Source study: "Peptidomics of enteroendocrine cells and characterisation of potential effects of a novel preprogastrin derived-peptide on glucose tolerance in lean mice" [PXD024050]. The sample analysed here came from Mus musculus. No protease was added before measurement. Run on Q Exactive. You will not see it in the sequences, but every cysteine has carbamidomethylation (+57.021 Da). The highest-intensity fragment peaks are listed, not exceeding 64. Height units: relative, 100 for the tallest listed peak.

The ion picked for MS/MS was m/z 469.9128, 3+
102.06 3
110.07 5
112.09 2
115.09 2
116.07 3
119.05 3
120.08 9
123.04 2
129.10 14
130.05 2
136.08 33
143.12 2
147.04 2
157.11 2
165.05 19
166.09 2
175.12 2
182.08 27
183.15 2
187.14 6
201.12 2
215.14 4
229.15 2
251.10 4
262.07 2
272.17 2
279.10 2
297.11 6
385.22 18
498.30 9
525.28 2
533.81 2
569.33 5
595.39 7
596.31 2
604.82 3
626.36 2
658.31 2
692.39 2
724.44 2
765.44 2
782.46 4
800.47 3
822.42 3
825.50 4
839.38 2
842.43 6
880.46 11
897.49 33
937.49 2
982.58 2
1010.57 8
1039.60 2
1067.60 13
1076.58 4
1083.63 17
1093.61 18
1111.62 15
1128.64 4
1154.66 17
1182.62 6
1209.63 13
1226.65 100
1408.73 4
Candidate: RLDLAGRDLTDY
Confidence in the match: 99%
Modified residues: none; Chemical formula: C60H98N18O21; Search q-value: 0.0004; Order taken from the database: R1-D3
Assigned peaks: 112.09 R-NH3 immonium | 136.08 Y immonium | 182.08 y_1 | 187.14 int. LT-CO | 215.14 int. LT | 279.10 y_2-H2O | 297.11 y_2 | 385.22 b_3 | 498.30 b_4 | 569.33 b_5 | 604.82 b_11-H2O^2 | 626.36 b_6 | 765.44 b_7-NH3 | 782.46 b_7 | 839.38 y_7 | 880.46 b_8-NH3 | 897.49 b_8 | 982.58 a_9 | 1010.57 b_9 | 1083.63 a_10 | 1093.61 b_10-H2O | 1111.62 b_10 | 1209.63 b_11-NH3 | 1226.65 b_11